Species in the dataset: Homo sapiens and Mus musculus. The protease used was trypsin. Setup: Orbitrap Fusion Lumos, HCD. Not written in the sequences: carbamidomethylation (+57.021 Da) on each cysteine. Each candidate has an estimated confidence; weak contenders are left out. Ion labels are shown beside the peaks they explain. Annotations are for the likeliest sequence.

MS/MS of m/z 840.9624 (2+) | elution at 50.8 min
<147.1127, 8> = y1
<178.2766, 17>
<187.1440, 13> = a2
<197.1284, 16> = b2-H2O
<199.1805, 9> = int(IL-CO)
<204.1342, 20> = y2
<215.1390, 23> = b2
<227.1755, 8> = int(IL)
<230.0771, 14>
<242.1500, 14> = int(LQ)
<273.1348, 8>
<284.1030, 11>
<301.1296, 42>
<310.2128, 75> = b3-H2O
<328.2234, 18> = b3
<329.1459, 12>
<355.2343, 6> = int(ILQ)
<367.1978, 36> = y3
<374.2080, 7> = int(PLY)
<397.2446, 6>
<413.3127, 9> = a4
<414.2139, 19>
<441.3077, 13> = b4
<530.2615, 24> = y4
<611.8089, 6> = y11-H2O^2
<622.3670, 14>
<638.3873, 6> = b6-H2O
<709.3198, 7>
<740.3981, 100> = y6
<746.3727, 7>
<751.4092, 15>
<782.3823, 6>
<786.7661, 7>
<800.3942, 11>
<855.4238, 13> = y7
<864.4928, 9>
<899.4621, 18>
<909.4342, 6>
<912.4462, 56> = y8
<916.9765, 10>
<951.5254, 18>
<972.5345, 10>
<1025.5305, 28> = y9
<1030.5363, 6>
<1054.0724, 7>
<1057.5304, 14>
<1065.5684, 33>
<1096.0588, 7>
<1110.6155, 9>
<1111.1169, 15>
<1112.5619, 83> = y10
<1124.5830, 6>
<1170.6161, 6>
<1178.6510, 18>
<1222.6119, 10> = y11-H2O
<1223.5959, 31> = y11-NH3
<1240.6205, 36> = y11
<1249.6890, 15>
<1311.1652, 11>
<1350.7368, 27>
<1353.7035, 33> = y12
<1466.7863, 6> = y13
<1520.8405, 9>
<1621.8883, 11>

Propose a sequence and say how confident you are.
LTILQSLGDPLYYGK (near certain, 99%)

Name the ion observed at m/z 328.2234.
The peak at m/z 328.2234 is the ion b3, which here means the first 3 residues (LTI), charge 1+.

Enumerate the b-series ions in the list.
b2, b3 and b4.